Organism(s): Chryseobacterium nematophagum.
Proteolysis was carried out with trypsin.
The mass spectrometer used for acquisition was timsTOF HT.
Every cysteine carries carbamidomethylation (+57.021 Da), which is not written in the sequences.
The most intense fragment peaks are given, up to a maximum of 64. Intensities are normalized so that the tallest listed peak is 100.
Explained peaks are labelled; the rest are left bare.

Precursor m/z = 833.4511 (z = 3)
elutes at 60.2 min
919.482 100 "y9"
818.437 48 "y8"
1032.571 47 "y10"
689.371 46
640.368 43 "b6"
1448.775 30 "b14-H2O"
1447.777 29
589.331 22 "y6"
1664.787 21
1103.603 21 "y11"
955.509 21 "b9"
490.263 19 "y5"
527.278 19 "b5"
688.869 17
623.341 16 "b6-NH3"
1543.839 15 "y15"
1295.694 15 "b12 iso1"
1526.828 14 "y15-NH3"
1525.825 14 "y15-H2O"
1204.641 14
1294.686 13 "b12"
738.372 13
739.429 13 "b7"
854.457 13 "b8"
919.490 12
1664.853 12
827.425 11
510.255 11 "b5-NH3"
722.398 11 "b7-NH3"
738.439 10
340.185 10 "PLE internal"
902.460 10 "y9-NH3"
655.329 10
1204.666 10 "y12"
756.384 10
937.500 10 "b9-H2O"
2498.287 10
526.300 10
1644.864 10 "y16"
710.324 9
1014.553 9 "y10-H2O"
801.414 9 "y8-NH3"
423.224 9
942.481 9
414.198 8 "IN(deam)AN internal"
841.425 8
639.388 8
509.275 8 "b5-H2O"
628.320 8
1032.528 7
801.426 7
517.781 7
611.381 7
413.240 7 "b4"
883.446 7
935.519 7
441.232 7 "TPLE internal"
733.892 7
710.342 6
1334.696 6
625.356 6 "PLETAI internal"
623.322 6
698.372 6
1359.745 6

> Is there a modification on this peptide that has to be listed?
Yes: deamidation on N3.

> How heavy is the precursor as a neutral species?
Neutral mass = 3 × (m/z − 1.00728) = 2497.331 Da.

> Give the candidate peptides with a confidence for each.
- LIN(deam)ANIVDTPLETAITQTVNGTAK (probable)

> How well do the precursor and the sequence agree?
The calculated value is m/z 833.4498, and the resulting error is +1.6 ppm.

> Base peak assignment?
Assignment for m/z 919.482: y9, i.e. the last 9 residues (TQTVNGTAK), charge 1+.